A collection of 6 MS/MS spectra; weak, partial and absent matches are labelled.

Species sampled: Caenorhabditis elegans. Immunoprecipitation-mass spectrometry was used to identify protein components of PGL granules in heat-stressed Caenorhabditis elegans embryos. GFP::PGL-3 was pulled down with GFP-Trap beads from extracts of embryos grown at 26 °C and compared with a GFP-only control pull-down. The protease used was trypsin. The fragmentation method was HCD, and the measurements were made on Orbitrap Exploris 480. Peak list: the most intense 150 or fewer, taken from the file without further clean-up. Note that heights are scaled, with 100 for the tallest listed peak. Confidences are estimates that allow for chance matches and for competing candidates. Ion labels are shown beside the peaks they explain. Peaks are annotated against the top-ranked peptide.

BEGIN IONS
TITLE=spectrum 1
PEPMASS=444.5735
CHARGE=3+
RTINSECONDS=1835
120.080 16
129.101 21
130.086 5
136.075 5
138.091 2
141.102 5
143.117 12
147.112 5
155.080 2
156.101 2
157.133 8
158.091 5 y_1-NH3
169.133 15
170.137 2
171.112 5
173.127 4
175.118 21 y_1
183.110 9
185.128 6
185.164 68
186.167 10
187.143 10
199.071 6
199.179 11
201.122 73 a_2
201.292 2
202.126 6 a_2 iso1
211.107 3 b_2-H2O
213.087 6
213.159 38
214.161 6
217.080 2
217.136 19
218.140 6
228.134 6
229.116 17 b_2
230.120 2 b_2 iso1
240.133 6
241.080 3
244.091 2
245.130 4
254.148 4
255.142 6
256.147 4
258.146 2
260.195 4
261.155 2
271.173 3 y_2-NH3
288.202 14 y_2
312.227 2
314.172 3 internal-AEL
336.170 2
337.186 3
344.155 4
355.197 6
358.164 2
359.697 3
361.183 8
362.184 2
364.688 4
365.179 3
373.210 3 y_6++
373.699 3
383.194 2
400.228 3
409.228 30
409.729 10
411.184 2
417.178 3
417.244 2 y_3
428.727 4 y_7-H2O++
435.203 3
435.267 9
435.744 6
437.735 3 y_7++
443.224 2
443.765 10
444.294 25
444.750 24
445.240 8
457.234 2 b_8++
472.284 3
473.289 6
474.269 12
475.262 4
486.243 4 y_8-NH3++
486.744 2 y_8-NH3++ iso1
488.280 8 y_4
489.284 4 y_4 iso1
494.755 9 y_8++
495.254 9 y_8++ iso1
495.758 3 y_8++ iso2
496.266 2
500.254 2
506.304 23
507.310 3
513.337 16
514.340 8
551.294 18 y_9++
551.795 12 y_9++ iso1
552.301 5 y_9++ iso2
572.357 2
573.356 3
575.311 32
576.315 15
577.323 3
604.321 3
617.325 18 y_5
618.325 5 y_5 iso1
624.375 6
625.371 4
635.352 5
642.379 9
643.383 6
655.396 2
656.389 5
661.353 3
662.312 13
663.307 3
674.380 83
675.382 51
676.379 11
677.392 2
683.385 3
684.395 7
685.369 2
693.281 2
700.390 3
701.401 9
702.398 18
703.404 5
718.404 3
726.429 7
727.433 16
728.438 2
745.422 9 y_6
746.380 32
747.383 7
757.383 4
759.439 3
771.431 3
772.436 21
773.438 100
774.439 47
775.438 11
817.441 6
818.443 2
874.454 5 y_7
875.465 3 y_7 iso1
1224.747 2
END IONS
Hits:
1. DLLNEKEAELR picked at isotope +2 [99%]
Formula: C56H96N16O21
Backbone bonds with an ion: 9 of 10
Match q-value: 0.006

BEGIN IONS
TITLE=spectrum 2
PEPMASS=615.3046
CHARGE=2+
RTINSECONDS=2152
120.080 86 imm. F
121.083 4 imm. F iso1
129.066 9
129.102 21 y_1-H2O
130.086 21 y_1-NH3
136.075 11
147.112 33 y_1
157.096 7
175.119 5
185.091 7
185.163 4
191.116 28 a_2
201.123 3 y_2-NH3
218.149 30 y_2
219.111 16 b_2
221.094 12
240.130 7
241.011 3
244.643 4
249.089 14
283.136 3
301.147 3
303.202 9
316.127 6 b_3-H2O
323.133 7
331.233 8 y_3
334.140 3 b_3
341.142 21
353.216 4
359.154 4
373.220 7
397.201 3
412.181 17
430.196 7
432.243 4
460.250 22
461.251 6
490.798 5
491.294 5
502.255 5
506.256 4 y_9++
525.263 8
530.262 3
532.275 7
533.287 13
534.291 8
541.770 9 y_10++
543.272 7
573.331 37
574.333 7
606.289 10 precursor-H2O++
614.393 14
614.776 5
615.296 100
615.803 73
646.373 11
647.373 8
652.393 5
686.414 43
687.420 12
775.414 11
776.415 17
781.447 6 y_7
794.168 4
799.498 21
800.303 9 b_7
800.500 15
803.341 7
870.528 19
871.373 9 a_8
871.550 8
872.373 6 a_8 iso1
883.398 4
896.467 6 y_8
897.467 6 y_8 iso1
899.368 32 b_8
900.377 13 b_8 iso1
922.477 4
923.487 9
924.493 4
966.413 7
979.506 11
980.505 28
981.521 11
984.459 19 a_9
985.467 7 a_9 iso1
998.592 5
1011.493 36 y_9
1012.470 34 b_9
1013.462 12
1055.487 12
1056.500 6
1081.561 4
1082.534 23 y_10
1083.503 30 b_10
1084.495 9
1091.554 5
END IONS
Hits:
1. FADDESIVIAK and a sodium ion in place of a proton (+21.982 Da), position not fixed by the fragments [90%]
From protein: Protein disulfide-isomerase 2 (pdi-2, Q17770)
Protein's organism: Caenorhabditis elegans

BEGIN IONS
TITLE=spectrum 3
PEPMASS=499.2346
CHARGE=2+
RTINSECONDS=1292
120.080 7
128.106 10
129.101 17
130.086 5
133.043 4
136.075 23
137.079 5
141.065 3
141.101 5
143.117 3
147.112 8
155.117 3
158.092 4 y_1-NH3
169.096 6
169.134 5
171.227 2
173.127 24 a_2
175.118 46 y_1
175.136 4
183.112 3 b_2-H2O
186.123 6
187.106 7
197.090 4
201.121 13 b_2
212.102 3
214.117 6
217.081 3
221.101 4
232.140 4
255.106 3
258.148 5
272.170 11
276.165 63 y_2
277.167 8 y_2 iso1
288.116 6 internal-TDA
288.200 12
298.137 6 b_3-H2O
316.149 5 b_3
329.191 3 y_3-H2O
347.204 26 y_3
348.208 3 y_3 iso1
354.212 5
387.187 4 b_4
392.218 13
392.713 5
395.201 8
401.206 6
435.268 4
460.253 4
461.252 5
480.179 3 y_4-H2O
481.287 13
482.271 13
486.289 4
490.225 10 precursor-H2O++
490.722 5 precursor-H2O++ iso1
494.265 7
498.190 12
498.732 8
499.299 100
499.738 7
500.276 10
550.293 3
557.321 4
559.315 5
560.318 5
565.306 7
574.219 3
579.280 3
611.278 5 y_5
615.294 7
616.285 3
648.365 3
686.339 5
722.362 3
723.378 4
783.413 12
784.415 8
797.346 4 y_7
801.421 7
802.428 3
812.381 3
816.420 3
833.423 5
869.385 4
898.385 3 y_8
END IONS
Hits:
1. VTDALC[Trioxidation]ATR [85%]
Formula: C38H68N12O17S
Backbone bonds with an ion: 7 of 8
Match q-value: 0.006

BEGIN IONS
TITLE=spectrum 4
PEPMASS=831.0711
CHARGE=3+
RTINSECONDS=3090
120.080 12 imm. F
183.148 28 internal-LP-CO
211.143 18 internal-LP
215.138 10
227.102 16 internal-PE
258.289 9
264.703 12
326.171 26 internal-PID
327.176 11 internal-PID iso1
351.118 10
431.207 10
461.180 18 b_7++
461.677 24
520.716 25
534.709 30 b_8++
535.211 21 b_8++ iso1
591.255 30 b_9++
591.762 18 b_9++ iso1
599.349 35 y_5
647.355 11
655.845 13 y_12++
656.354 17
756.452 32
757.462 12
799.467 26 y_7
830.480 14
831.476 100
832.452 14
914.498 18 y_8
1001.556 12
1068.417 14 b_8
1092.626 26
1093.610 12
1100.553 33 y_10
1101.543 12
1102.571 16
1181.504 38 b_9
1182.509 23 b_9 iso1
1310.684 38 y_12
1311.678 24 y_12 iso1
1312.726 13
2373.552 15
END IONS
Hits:
1. H[Oxidation]RDM[Oxidation]DYAFLPIDADSIPEVVR [35%]

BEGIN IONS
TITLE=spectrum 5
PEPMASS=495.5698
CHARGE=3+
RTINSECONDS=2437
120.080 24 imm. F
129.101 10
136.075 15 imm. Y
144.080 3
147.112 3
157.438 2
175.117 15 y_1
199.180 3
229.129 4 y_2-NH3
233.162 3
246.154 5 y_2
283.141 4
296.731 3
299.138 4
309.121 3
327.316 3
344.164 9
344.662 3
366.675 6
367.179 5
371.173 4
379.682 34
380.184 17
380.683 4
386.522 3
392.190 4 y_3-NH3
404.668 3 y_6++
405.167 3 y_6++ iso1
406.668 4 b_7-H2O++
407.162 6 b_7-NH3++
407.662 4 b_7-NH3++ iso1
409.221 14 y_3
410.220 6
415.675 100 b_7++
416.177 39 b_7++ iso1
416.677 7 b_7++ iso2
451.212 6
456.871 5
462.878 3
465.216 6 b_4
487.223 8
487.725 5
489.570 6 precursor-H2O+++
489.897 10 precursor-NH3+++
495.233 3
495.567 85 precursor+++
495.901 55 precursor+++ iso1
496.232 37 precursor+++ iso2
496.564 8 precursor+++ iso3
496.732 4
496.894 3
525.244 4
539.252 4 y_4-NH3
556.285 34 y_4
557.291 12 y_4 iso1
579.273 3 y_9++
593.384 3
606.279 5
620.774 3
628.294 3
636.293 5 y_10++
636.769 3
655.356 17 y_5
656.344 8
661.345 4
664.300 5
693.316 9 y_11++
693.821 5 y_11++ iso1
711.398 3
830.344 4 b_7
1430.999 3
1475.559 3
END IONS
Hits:
1. VNNHLVDVFYAR with a calcium ion in place of two protons (+37.947 Da) (unlocalised) [90%]
From protein: Nucleolin homolog 1 (nucl-1, O45181)
Protein's organism: Caenorhabditis elegans

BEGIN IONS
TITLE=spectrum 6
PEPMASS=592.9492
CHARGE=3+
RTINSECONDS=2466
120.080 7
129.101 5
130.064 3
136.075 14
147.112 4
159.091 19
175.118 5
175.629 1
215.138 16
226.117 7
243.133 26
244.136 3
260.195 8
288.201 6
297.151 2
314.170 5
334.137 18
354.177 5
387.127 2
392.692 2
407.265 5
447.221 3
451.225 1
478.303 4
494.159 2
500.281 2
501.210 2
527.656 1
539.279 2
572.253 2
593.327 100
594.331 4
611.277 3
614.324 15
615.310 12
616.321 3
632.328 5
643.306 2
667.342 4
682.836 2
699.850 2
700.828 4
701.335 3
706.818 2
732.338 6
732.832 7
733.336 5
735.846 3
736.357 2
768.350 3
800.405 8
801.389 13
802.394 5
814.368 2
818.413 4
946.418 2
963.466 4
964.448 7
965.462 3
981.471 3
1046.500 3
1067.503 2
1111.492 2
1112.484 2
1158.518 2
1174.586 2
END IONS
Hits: no peptide assigned